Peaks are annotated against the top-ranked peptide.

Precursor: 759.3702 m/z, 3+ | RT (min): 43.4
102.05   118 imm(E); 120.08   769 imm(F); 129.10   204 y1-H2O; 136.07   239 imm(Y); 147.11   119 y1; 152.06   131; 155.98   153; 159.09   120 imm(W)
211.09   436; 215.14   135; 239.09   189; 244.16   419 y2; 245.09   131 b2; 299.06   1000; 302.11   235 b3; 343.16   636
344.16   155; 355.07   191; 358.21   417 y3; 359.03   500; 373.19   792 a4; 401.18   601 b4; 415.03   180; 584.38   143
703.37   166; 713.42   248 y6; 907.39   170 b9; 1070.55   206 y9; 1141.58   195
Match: FN[-17.0265]GVYTGNAEVAGNWELLNPK, 0.70

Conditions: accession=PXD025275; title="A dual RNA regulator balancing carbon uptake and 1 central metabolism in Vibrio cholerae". Derived from Vibrio cholerae O1 biovar El Tor str. N16961. Conditions of this sample: material: cell lysate immunoprecipitate; genotype: wild type with empty vector control; treatment: anti-FLAG pull-down; medium: LB; time: mid-log phase. Proteolysis was carried out with trypsin. Precursors were fragmented using HCD; instrument: Q Exactive Plus.